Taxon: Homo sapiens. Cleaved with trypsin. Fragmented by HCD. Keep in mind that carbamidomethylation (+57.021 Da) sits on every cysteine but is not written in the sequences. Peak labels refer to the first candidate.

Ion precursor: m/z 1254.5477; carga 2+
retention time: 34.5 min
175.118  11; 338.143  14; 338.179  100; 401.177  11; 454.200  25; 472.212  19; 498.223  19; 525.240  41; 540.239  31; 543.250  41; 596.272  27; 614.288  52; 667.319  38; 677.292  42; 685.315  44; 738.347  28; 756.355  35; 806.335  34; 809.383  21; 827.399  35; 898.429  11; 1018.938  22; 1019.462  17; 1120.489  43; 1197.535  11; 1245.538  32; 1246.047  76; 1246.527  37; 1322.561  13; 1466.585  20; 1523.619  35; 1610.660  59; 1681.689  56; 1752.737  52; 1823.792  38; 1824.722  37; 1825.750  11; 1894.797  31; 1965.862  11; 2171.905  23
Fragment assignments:
mz,ion
175.12,y1
338.18,y2
401.18,b6
454.20,b7-H2O
472.21,b7
525.24,b8-H2O
540.24,y4
543.25,b8
596.27,b9-H2O
614.29,b9
667.32,b10-H2O
677.29,y5
685.32,b10
738.35,b11-H2O
756.36,b11
806.34,y6
809.38,b12-H2O
827.40,b12
898.43,b13
1018.94,y21^2+
1120.49,y9
1197.54,y26^2+
1245.54,prec-H2O^2+
1246.05,prec-NH3^2+
1322.56,y11
1466.59,y13
1523.62,y14
1610.66,y15
1681.69,y16
1752.74,y17
1823.79,y18
1894.80,y19
1965.86,y20
Proposed peptides:
  GGGSAAAAAAAAASGGSSDNSIEHSDYR | 99%
Modified residues: none
Molecular formula: C99H154N34O43
From protein: Pre-B-cell leukemia transcription factor 3 (PBX3, P40426)
Protein's organism: Homo sapiens
Measured neutral mass: 2507.081 Da
Order not fixed by the main ion series: G3-A6, G16-S17, S18-D19, N20-I22, S25-D26